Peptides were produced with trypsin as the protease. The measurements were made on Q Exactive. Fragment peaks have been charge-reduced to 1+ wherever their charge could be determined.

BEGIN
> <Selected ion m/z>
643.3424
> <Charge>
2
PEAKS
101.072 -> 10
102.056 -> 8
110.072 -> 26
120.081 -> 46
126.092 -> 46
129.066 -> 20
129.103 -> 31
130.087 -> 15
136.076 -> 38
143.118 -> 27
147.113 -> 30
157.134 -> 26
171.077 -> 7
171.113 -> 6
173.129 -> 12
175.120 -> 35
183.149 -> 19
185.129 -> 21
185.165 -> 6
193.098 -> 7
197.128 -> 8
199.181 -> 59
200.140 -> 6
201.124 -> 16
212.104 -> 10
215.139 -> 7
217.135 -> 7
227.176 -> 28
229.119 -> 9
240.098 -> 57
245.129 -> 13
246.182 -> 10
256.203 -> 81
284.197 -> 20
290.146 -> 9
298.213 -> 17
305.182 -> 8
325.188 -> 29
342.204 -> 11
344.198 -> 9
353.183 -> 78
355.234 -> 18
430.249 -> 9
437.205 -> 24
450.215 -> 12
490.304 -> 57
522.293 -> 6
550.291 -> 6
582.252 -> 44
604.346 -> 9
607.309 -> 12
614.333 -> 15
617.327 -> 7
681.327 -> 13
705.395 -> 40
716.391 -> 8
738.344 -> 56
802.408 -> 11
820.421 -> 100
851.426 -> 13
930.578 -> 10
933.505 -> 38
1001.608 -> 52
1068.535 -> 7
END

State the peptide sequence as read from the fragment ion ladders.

The precursor is at m/z 643.3424, its charge is 2+, and its neutral mass is 1284.670 Da.

The y ions, taken from the C-terminus, build up from water plus a proton (19.018):
y1 147.113: +128.095 = K
y2 246.182: +99.069 = V
y4 490.304: +244.122 = perhaps F + P, or L/I + M (order unknown)
y5 604.346: +114.042 = N
y6 705.395: +101.049 = T
y7 820.421: +115.026 = D
y8 933.505: +113.084 = L/I
MH+ minus the last y ion: 352.17 = a gap, left open

Reading from the N-terminal end, the b series starts at a proton (1.007):
b ion 240.098: +239.091 = a gap, left open
b ion 353.183: +113.085 = L/I

Together the steps give [239.091]LLDTN[244.122]VK, with each open stretch written as its mass. Any L could be I.

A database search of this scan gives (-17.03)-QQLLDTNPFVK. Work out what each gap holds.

Gap 239.091 -> (-17.03)-QQ (239.091)
Gap 244.122 -> PF (244.121)
Whole peptide: calculated 1284.671 Da, measured 1284.670.

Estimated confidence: 99%
Ions assigned: 820.42 y7, 353.18 b3, 240.10 b2, 490.30 y4, 120.08 Imm-F, 705.40 y6, 933.51 y8, 129.10 y1-H2O, 147.11 y1, 325.19 a3, 355.23 int(QLL), 130.09 y1-NH3, 802.41 y7-H2O, 342.20 int(LLD), 212.10 a2, 101.07 Imm-Q, 246.18 y2, 604.35 y5, 344.20 y6-H2O^2